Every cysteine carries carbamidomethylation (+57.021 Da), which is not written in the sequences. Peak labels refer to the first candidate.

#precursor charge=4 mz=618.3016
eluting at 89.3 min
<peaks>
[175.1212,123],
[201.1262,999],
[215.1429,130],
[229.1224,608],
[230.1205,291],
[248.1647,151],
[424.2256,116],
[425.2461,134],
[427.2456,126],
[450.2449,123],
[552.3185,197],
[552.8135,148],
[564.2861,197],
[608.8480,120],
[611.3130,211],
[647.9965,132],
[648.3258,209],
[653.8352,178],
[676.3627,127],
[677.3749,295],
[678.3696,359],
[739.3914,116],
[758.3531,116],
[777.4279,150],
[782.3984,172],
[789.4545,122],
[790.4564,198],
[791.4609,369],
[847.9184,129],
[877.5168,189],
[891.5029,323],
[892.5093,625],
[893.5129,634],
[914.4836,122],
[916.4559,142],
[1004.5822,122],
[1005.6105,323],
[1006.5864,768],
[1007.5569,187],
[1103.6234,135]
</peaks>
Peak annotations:
y2 248.1647
y4 450.2449
y17^3 611.3130
y12^2 653.8352
y7 777.4279
y15^2 782.3984
y16^2 847.9184
y8 914.4836
y17^2 916.4559
Sequences that fit:
1. EAYFQHMSGLSTGFHDVLAMTK (probable)
Formula: C110H164N28O33S2
Monoisotopic mass: 2469.1457 Da
Explained intensity: 14%
Cleavages seen: 8 of 21
Residues whose order the peaks leave open: E1-Q5, S8-L10, S11-F14, D16-L18, A19-M20, T21-K22

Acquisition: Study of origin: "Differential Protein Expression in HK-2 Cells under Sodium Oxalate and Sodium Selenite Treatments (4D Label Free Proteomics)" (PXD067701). Sample from Homo sapiens. The sample: strain: HK-2; material: cells. Protein digestion was performed with trypsin. Instrument and fragmentation method: Q Exactive, HCD.